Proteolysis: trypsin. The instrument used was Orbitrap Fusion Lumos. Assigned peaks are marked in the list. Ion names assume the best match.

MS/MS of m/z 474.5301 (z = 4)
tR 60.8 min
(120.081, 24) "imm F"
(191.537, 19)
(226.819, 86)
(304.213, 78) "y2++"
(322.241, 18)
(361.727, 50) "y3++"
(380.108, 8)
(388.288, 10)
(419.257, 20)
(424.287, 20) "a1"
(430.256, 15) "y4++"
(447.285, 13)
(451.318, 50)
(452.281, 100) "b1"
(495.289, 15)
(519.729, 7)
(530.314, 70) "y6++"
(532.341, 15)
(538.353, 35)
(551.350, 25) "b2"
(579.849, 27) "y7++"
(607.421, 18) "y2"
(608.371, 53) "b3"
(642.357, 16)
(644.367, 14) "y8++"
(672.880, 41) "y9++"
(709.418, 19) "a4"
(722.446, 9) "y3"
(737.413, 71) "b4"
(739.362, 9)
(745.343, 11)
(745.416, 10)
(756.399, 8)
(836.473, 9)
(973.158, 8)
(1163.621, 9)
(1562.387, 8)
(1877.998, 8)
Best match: [TMTpro]-FVGEVLSHN[Deamidated]K[TMTpro]R (prob. 99%)
Chemical formula: C73[13C]14H141N19[15N]4O23 | Calculated monoisotopic mass: 1894.0922 Da | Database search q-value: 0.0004 | Protein match: Agmatinase (speB, Q6MHV0) | Position in protein: 109-119 | Protein's organism: Bdellovibrio bacteriovorus | Neutral mass: 1894.091 Da | Residues whose order the peaks leave open: L6-S7, K10-R11